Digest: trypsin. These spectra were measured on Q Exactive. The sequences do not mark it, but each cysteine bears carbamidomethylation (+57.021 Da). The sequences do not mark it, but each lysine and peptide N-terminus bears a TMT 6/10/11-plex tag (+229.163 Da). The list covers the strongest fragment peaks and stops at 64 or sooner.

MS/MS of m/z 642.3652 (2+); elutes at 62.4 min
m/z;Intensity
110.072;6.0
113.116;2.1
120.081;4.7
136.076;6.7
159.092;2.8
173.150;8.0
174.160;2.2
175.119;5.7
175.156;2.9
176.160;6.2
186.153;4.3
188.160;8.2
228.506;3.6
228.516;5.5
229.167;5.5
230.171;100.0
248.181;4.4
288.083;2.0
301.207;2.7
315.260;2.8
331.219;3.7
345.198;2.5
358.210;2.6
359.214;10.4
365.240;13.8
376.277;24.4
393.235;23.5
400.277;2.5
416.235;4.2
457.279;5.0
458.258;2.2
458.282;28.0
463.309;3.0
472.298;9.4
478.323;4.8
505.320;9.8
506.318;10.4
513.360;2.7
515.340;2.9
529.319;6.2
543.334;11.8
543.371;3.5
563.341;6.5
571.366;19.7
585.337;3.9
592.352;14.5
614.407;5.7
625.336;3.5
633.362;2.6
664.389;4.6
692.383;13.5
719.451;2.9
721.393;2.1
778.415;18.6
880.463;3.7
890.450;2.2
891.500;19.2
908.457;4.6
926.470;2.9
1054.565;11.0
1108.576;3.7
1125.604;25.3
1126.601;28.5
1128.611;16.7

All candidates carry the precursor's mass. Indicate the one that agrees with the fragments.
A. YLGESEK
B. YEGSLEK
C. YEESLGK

Candidate A.

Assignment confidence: almost certain
Fragment ions:
Imm-Y 136.076
intact tag 230.171
a1 365.240
y1 376.277
b1 393.235
a2 478.323
y2 505.320
b2 506.318
b3 563.341
y3 592.352
precursor-18^2 633.362
a4 664.389
b4 692.383
y4 721.393
y5 778.415
a6 880.463
b6-18 890.450
y6 891.500
b6 908.457